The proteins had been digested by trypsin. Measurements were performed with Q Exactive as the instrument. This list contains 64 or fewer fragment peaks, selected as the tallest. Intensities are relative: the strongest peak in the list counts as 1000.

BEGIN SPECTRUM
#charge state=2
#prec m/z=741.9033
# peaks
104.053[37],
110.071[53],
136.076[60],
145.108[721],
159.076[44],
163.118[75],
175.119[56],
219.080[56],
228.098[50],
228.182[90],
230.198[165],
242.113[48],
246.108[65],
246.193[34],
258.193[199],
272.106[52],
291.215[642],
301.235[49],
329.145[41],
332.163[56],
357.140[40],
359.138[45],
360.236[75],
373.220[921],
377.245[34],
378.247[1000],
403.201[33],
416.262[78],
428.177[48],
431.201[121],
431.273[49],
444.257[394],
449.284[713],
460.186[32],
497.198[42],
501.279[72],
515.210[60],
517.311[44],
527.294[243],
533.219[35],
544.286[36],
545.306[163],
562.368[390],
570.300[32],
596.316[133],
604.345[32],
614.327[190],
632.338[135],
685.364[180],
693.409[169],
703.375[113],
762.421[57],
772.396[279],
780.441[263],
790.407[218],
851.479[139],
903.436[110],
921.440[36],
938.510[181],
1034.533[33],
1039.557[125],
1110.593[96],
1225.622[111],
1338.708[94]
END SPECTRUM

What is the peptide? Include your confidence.
[iTRAQ4plex]-IDATSASMLASK[iTRAQ4plex] - 99%

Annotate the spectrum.
m/z 104.053: imm M
m/z 145.108: cleaved tag
m/z 159.076: internal-SA
m/z 219.080: internal-SM
m/z 228.098: internal-SAS-H2O
m/z 230.198: a1
m/z 246.108: internal-SAS
m/z 258.193: b1
m/z 291.215: y1
m/z 332.163: internal-SML
m/z 360.236: y2-H2O
m/z 373.220: b2
m/z 378.247: y2
m/z 403.201: internal-ASML
m/z 416.262: a3
m/z 431.273: y3-H2O
m/z 444.257: b3
m/z 449.284: y3
m/z 517.311: a4
m/z 527.294: b4-H2O
m/z 545.306: b4
m/z 562.368: y4
m/z 604.345: a5
m/z 614.327: b5-H2O
m/z 632.338: b5
m/z 685.364: b6-H2O
m/z 693.409: y5
m/z 703.375: b6
m/z 772.396: b7-H2O
m/z 780.441: y6
m/z 790.407: b7
m/z 851.479: y7
m/z 903.436: b8-H2O
m/z 921.440: b8
m/z 938.510: y8
m/z 1034.533: b9
m/z 1039.557: y9
m/z 1110.593: y10
m/z 1225.622: y11

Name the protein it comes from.
Protein disulfide-isomerase A4 (Pdia4, P08003), residues 113 to 124.

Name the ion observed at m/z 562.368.
What appears at m/z 562.368 is y4, namely the last 4 residues (LASK), charge 1+.